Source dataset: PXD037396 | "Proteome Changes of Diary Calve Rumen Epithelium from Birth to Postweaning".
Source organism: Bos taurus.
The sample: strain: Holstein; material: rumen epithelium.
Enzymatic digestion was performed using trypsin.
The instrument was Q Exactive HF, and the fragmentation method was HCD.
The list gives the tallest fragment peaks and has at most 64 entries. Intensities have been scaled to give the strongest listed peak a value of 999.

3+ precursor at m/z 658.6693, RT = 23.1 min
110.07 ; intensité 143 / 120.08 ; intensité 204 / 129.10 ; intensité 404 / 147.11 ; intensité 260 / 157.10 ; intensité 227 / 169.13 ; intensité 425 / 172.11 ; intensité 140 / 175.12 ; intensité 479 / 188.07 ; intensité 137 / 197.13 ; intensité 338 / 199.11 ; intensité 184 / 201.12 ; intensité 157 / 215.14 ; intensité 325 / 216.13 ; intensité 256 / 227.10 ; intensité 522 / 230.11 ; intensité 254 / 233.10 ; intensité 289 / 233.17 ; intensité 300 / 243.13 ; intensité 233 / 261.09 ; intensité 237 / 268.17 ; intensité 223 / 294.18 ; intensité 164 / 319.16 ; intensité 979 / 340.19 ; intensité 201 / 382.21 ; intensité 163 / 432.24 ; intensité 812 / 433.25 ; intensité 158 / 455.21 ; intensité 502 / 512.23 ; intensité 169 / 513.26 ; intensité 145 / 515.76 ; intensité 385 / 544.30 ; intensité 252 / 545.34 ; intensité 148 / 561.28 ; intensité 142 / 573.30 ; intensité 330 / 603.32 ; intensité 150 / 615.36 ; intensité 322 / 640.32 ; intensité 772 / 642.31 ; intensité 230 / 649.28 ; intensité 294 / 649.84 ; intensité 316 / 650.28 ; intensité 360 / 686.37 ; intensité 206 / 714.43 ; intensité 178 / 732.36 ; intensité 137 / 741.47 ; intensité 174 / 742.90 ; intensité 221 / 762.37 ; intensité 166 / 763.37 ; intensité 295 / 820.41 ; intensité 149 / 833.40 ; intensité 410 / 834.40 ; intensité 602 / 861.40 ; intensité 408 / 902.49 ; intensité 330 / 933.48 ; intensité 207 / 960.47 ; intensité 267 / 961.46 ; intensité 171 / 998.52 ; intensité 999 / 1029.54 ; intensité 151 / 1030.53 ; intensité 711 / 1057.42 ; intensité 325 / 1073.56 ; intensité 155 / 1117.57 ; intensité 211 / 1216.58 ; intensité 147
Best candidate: METQLSASKPTGGLPETAR - fairly confident
Modified residues: none | Formula: C82H140N24O30S | Calculated mass: 1972.9888 Da | Precursor mass error: -1.4 ppm | Backbone bonds with an ion: 5 of 18 | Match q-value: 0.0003 | Protein: Microtubule actin crosslinking factor 1 (MACF1, A0AAA9T0L5) | Protein's organism: Bos taurus | Measured neutral mass: 1972.986 Da
What each peak is: 998.52 y10, 175.12 y1, 573.30 y5, 233.10 a2, 230.11 y4-NH3++, 261.09 b2, 742.90 y15++